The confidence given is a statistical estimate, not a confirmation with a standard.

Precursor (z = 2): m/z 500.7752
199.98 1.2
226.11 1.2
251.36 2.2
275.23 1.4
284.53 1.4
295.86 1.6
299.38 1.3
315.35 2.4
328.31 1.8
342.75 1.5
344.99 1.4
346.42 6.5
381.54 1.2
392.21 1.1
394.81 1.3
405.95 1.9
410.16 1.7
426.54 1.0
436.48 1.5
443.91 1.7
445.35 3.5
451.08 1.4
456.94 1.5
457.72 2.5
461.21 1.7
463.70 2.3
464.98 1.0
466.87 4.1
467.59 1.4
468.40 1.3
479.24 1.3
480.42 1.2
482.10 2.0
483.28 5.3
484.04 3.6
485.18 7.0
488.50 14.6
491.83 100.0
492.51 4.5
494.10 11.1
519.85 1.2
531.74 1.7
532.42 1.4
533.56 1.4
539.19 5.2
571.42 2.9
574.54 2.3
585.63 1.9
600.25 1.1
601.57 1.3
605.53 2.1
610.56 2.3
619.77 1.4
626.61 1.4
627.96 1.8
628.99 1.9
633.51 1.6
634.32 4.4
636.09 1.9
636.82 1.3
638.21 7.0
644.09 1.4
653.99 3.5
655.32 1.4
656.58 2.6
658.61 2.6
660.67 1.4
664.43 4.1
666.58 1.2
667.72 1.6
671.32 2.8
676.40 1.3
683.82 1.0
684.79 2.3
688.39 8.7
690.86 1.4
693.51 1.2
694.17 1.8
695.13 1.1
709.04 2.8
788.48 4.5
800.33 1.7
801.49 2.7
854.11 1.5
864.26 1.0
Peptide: QAINEVAQK
Confidence: very strong, 99%
Competing matches: none
Modified residues: none | Calculated mass: 999.5349 Da | Precursor mass error: +0.9 ppm | Explained intensity: 43% | Bonds covered: 5 of 8 | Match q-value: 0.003 | Observed mass: 999.536 Da | Peptide ends: one end was not made by the enzyme
Fragment annotation: y(3) at 346.42, y(4) at 445.35, y(5) at 574.54, y(6) at 688.39, y(7) at 801.49, y(6)-NH3 at 671.32, b(5)-NH3 at 539.19, p-H2O^2 at 491.83

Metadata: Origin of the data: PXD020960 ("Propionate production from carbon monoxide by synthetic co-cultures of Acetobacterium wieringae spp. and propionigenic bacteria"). The study covers Acetobacterium wieringae and Anaerotignum neopropionicum DSM 3847. Sample conditions: strain: Acetobacterium wieringae strain JM + Anaerotignum neopropionicum DSM 3847; material: cell pellet; treatment: carbon monoxide with 20 mM acetate; medium: basal medium with 1 mM formate, 0.1 g/L yeast extract, 20 mM acetate, CO/N2/CO2 (50:30:20) headspace; time: day 15; extract: SDS lysate, in-gel trypsin digest; fraction: gel slice 3. Digest: trypsin. The fragmentation method was CID, and the measurements were made on LTQ Orbitrap. Fragments were measured at unit resolution, so match them within 0.5 m/z.